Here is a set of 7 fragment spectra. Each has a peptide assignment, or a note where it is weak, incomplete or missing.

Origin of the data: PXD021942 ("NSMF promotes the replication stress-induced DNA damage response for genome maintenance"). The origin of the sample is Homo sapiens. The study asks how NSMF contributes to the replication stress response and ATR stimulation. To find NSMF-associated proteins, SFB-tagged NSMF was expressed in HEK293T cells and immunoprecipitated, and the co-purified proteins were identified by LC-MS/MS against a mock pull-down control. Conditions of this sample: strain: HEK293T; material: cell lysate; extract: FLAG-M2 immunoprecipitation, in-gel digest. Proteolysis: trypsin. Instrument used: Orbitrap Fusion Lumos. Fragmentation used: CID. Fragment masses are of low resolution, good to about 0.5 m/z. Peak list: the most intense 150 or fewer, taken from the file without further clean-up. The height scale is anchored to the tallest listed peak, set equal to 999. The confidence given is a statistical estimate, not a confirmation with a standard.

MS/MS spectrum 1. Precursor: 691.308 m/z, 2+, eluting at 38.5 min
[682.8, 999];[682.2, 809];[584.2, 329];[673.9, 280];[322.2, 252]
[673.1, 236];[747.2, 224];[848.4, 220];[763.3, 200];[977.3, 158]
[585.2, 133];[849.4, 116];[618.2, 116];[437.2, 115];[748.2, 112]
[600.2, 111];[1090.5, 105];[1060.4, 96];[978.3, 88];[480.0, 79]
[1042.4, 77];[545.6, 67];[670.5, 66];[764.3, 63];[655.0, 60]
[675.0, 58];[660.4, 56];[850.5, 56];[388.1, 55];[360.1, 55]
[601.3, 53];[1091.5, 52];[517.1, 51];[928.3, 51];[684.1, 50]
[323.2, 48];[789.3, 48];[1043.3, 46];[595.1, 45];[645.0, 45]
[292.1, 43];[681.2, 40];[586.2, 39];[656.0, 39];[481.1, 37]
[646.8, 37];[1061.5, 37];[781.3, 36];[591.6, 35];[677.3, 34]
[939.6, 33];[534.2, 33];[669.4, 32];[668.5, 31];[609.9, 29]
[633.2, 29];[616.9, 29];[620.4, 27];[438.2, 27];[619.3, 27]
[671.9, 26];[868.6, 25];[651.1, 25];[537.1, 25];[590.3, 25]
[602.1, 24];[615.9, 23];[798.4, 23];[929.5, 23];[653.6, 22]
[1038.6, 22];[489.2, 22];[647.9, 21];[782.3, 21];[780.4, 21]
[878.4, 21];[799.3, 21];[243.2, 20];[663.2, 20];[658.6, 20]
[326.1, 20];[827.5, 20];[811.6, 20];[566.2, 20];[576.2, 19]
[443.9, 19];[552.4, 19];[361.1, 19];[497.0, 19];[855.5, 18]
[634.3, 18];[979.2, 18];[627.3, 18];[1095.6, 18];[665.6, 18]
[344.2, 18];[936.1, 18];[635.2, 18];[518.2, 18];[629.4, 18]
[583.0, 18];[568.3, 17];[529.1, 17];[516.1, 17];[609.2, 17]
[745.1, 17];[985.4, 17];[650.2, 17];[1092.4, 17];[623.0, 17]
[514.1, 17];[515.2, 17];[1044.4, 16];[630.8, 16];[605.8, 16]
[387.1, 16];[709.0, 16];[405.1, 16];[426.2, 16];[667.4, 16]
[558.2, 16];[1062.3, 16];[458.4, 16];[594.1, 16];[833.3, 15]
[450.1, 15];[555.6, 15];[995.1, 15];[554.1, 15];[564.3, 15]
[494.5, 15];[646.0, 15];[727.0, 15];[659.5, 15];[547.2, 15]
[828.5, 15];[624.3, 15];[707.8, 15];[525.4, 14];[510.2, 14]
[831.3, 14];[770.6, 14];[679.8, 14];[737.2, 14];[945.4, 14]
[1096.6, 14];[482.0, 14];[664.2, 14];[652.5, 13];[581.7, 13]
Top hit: QM[Dioxidation]IETYFDFR
P(correct): 90%
Share of listed intensity explained: 43%
Ions assigned: y2 at 322.2 | y3 at 437.2 | y4 at 584.2 | y5 at 747.2 | y6 at 848.4 | y7 at 977.3 | y8 at 1090.5 | b2 at 292.1 | b4 at 534.2 | b6 at 798.4 | b8 at 1060.4 | b3-NH3 at 388.1 | b4-NH3 at 517.1 | b5-NH3 at 618.2 | b6-H2O at 780.4 | b6-NH3 at 781.3 | b7-NH3 at 928.3 | b8-H2O at 1042.4 | prec-H2O²⁺ at 682.2 | y3 iso1 at 438.2 | b4-NH3 iso1 at 518.2 | y4 iso1 at 585.2 | b5-NH3 iso1 at 619.3 | y5 iso1 at 748.2 | b6-NH3 iso1 at 782.3 | y6 iso1 at 849.4 | b7-NH3 iso1 at 929.5 | y7 iso1 at 978.3 | b8 iso1 at 1061.5 | y8 iso1 at 1091.5

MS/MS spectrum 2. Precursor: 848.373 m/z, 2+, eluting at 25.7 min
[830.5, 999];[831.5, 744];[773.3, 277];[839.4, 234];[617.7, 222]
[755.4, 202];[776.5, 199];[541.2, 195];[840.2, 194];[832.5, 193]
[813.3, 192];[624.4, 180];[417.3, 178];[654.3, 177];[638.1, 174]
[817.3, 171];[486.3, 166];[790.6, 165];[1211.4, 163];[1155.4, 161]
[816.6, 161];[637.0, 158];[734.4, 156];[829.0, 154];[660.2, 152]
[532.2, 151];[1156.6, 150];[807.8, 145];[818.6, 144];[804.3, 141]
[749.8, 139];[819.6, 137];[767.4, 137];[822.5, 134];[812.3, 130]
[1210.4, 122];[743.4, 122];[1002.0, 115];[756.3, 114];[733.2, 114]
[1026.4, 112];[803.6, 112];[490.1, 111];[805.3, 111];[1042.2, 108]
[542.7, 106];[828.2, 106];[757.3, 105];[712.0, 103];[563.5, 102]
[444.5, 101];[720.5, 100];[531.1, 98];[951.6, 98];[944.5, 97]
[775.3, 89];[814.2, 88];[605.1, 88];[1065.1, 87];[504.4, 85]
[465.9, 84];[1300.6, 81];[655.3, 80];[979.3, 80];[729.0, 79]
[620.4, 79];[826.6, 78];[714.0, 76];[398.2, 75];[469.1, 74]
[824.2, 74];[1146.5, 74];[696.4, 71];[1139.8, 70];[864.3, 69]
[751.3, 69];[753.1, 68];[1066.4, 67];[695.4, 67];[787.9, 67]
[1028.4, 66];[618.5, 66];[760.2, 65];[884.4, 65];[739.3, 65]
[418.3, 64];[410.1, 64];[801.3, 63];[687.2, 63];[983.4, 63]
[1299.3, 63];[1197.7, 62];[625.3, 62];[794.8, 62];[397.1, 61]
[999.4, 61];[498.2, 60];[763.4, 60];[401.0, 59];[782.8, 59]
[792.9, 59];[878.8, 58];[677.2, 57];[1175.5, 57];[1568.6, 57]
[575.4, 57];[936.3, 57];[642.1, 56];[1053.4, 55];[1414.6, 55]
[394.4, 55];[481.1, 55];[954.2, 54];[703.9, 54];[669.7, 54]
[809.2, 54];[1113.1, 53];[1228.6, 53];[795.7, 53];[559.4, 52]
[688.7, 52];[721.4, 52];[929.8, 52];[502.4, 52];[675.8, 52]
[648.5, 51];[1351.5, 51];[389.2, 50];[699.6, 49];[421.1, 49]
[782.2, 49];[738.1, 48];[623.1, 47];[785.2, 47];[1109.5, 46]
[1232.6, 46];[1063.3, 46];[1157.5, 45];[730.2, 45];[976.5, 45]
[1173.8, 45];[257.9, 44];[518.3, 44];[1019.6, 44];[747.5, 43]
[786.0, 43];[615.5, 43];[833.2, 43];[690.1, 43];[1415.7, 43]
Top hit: SGHDGSPEM[Oxidation]QPAPQNK
P(correct): 99%
Share of listed intensity explained: 13%
Ions assigned: y3 at 389.2 | y4 at 486.3 | y6 at 654.3 | y10 at 1155.4 | y13 at 1414.6 | y14²⁺ at 776.5 | b4 at 397.1 | b6 at 541.2 | b7 at 638.1 | b10 at 1042.2 | b12 at 1210.4 | b8 or y14-H2O²⁺ at 767.4 | prec-H2O²⁺ at 839.4 | y6 iso1 at 655.3 | y13 iso1 at 1415.7

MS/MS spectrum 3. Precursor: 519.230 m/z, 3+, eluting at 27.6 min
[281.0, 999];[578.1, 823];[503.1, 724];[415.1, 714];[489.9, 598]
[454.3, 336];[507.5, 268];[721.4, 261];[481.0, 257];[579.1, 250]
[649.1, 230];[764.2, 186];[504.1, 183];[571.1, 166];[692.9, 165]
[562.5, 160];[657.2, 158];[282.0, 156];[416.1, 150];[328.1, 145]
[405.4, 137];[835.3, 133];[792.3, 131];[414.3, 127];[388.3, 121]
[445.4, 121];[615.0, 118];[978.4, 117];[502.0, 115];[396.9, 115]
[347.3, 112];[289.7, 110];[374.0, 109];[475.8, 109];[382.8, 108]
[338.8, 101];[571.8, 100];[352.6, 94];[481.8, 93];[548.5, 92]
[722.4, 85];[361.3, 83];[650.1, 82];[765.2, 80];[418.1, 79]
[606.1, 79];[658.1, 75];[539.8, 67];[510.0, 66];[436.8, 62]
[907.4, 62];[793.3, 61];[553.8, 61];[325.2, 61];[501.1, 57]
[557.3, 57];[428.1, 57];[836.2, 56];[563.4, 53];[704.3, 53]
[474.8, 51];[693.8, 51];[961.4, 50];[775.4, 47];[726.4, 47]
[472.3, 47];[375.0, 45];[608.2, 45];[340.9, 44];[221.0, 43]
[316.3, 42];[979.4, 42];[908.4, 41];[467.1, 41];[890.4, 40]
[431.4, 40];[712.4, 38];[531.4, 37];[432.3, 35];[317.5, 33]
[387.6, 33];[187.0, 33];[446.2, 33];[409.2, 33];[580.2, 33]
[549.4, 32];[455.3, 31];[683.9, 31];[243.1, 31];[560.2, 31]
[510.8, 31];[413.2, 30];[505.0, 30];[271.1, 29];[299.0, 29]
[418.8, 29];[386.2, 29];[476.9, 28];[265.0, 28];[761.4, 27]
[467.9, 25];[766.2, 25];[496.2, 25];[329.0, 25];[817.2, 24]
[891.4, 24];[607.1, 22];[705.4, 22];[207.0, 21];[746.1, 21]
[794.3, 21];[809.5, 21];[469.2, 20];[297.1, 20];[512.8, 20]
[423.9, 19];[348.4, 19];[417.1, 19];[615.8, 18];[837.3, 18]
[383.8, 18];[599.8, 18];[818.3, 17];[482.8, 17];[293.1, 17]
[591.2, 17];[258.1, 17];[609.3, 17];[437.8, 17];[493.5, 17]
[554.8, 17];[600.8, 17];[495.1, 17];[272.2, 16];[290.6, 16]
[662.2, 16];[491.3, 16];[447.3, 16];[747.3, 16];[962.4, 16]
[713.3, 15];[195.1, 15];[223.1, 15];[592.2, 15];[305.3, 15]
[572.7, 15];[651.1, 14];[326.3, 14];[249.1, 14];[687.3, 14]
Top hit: NGADHLLADAYSGHD
P(correct): 99%
Share of listed intensity explained: 45%
Ions assigned: y2 at 271.1 | y3 at 328.1 | y4 at 415.1 | y5 at 578.1 | y5²⁺ at 289.7 | y6 at 649.1 | y7 at 764.2 | y7²⁺ at 382.8 | y8 at 835.3 | y8²⁺ at 418.1 | y12²⁺ at 657.2 | y13²⁺ at 692.9 | b3 at 243.1 | b6 at 608.2 | b7²⁺ at 361.3 | b8 at 792.3 | b8²⁺ at 396.9 | b9 at 907.4 | b9²⁺ at 454.3 | b10 at 978.4 | b10²⁺ at 489.9 | b11²⁺ at 571.1 | b12²⁺ at 615.0 | y5-H2O at 560.2 | b7 or y14²⁺ at 721.4 | y4 iso1 at 416.1 | y5 iso1 at 579.1 | b6 iso1 at 609.3 | y6 iso1 at 650.1 | y7 iso1 at 765.2 | b8 iso1 at 793.3 | y8 iso1 at 836.2 | b9 iso1 at 908.4 | b10 iso1 at 979.4

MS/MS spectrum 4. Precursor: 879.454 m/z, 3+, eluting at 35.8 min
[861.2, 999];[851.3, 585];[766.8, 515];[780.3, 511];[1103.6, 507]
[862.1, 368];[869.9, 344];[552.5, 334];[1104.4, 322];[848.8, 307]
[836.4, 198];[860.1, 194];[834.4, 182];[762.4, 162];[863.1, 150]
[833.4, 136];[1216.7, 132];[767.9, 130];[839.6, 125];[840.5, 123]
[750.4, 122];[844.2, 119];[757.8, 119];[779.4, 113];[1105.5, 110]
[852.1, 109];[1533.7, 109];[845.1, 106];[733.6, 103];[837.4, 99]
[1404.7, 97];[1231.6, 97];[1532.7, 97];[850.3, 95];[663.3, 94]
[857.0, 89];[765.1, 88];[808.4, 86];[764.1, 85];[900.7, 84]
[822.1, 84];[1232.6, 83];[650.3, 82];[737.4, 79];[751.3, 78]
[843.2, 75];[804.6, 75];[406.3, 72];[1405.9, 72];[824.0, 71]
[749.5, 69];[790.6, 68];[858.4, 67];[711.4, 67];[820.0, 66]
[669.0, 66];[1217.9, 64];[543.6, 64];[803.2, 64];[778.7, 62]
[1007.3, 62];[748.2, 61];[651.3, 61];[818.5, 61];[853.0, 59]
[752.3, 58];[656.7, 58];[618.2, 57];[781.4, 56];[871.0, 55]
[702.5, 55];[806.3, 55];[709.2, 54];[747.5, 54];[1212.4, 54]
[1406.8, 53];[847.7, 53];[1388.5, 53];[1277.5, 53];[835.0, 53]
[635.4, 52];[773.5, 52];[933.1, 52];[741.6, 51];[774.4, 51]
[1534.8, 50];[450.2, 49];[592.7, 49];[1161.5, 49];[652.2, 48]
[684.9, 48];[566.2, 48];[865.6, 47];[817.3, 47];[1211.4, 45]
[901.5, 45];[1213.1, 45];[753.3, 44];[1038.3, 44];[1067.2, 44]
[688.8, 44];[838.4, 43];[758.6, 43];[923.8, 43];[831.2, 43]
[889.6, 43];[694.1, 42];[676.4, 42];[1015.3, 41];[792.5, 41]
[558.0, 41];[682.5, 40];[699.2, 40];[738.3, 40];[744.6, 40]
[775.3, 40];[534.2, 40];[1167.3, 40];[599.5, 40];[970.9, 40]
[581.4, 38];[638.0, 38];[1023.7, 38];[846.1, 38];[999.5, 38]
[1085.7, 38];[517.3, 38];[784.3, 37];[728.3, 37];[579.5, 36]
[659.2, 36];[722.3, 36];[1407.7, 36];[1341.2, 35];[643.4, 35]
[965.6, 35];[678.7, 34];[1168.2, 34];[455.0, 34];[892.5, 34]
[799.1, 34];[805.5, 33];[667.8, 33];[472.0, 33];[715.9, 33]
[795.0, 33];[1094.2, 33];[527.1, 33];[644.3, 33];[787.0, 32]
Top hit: KYGGPPPDSVYSGVQPGIGTEVFVGK at M+1
P(correct): 90%
Share of listed intensity explained: 25%
Ions assigned: y7 at 779.4 | y8 at 836.4 | y11 at 1103.6 | y11²⁺ at 552.5 | y12 at 1231.6 | b11 at 1161.5 | b14 at 1404.7 | b15 at 1532.7 | b15²⁺ at 766.8 | b17²⁺ at 844.2 | b18²⁺ at 900.7 | b24²⁺ at 1216.7 | y7-NH3 at 762.4 | y17-H2O²⁺ at 860.1 | b15-H2O²⁺ at 757.8 | y8 iso1 at 837.4 | y11 iso1 at 1104.4 | y12 iso1 at 1232.6 | b15 iso1 at 1533.7

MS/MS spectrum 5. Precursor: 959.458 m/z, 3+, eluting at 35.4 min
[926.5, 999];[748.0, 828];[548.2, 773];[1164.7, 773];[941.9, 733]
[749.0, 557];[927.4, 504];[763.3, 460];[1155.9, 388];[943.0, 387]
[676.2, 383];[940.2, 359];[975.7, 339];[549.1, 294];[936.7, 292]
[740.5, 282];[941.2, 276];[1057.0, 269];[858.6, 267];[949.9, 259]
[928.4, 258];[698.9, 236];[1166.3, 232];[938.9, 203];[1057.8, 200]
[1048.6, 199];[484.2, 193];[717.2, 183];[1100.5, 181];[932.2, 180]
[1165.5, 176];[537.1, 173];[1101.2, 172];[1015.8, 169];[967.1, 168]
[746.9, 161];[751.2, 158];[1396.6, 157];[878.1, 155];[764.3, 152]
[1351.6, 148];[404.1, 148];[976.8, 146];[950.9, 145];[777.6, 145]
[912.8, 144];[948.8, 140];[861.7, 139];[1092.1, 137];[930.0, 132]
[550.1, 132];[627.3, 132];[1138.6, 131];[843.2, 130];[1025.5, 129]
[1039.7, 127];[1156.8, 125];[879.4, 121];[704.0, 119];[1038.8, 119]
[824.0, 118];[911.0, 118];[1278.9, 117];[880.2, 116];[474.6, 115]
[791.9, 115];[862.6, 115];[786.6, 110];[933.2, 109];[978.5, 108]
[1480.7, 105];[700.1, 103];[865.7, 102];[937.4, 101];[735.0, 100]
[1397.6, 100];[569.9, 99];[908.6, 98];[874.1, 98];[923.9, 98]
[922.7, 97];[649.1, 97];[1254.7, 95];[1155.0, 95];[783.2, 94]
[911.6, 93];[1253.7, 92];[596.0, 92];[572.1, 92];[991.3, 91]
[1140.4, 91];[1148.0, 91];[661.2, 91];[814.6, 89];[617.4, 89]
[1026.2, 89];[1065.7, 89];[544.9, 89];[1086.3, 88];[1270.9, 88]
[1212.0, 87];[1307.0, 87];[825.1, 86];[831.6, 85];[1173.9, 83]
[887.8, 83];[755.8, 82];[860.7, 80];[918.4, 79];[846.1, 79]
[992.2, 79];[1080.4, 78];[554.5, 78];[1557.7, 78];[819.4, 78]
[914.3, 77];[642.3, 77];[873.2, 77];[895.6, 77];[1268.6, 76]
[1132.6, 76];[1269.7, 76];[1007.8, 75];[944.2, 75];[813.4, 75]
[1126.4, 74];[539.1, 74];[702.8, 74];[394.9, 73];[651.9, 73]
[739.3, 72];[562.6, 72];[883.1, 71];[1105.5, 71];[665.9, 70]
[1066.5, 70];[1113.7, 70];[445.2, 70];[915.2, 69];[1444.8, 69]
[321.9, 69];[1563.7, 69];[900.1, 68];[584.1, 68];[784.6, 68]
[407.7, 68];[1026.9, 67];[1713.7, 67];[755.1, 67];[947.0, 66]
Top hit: NLNIINTHAYNQPEDLVYSQPEM[Oxidation]R at M+1
P(correct): 65%
Could also be: N[Deamidated]LNIINTHAYNQPEDLVYSQPEM[Oxidation]R (prob. 10%); NLNIIN[Deamidated]THAYNQPEDLVYSQPEM[Oxidation]R (prob. 5%); anything else (prob. 20%)
Ions assigned, assuming the first: y2 at 321.9 | y4 at 548.2 | y5 at 676.2 | y6 at 763.3 | y7 at 926.5 | y8 at 1025.5 | y9 at 1138.6 | y10 at 1253.7 | y12²⁺ at 740.5 | y14²⁺ at 861.7 | y16²⁺ at 978.5 | b11 at 1268.6 | b12 at 1396.6 | b12²⁺ at 698.9 | b17²⁺ at 975.7 | b18²⁺ at 1057.0 | b19²⁺ at 1100.5 | b20²⁺ at 1164.7 | y4 iso1 at 549.1 | y6 iso1 at 764.3 | y7 iso1 at 927.4 | b11 iso1 at 1269.7 | b12 iso1 at 1397.6

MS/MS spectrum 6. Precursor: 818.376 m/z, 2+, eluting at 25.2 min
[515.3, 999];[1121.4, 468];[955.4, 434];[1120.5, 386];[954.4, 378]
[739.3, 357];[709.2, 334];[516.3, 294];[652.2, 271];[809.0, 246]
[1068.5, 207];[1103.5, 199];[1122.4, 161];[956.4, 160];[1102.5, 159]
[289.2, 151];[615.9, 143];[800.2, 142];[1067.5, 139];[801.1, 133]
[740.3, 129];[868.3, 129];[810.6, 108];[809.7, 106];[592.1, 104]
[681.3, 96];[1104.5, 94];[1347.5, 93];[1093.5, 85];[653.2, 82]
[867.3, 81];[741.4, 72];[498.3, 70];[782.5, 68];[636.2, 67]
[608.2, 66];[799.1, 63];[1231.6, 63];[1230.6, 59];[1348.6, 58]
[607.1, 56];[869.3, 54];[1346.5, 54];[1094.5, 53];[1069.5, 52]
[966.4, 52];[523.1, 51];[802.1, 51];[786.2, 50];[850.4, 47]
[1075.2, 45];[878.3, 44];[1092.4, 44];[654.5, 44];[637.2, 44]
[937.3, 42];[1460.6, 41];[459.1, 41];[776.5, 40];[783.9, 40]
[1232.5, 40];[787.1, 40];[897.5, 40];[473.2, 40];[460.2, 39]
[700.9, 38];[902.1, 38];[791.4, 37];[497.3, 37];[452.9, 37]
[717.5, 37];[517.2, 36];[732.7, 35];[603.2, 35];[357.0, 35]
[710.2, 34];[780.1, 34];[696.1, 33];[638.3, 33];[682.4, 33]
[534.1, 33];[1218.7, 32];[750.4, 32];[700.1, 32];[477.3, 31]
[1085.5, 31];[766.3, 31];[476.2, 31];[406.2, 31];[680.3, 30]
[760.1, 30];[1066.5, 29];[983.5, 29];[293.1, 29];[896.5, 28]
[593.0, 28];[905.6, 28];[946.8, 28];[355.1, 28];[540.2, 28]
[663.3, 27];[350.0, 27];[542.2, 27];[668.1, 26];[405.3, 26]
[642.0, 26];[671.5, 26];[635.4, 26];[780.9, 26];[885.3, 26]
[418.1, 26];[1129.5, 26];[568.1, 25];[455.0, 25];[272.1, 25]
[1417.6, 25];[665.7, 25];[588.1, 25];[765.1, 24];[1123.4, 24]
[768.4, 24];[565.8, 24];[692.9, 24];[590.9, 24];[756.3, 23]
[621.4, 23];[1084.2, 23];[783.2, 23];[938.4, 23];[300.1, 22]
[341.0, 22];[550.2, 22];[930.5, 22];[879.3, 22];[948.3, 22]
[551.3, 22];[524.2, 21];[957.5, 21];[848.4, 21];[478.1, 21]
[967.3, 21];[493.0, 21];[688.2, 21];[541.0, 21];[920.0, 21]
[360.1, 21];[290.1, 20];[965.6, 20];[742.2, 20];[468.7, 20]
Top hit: AFGEYLSQSHPENR at M+1
P(correct): 90%
Share of listed intensity explained: 50%
Ions assigned: y2 at 289.2 | y3 at 418.1 | y4 at 515.3 | y5 at 652.2 | y6 at 739.3 | y7 at 867.3 | y8 at 954.4 | y9 at 1067.5 | y10 at 1230.6 | y10²⁺ at 615.9 | y12²⁺ at 709.2 | b6 at 681.3 | b7 at 768.4 | b9 at 983.5 | b10 at 1120.5 | b12 at 1346.5 | b13 at 1460.6 | y2-NH3 at 272.1 | y4-H2O at 497.3 | b5-H2O at 550.2 | b6-H2O at 663.3 | b7-H2O at 750.4 | b9-NH3 at 966.4 | b10-H2O at 1102.5 | b10-NH3 at 1103.5 | a9 at 955.4 | prec-H2O²⁺ at 809.0 | y4 iso1 at 516.3 | y5 iso1 at 653.2 | b6 iso1 at 682.4 | y6 iso1 at 740.3 | b9-NH3 iso1 at 967.3 | b10-NH3 iso1 at 1104.5

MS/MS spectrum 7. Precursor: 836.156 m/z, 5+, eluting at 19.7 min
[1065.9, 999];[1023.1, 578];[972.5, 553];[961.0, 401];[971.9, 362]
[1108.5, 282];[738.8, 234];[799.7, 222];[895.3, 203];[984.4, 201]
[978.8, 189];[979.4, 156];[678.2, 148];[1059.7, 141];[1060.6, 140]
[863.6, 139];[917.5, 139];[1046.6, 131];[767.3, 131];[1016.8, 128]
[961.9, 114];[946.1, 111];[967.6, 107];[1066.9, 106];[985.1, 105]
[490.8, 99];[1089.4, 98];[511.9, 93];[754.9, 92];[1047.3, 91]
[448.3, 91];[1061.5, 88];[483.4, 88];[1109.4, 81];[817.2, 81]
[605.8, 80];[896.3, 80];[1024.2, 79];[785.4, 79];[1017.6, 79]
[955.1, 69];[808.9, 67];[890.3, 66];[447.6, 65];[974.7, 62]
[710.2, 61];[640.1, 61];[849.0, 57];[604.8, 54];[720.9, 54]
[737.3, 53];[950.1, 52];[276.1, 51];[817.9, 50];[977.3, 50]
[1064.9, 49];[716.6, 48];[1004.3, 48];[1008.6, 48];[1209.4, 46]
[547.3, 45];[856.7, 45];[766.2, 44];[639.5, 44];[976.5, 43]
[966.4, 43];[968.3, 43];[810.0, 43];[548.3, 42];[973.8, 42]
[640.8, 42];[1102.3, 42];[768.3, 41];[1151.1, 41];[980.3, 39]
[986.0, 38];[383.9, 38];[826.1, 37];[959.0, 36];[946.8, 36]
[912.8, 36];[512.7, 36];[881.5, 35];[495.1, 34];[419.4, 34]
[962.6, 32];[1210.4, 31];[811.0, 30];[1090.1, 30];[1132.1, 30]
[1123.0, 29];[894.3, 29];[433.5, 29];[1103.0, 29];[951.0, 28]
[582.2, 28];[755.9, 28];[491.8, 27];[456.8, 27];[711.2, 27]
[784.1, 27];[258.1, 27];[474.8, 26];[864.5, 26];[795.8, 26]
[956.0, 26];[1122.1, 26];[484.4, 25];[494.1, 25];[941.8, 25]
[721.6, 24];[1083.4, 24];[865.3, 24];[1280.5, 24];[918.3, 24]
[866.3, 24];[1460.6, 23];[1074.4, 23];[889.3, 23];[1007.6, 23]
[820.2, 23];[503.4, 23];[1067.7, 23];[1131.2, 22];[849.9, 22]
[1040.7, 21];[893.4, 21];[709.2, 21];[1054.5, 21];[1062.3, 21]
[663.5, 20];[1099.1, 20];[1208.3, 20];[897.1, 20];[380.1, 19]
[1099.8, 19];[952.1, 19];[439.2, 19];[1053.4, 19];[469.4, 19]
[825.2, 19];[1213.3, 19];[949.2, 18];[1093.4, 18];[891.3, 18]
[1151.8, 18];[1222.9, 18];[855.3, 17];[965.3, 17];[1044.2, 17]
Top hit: unidentified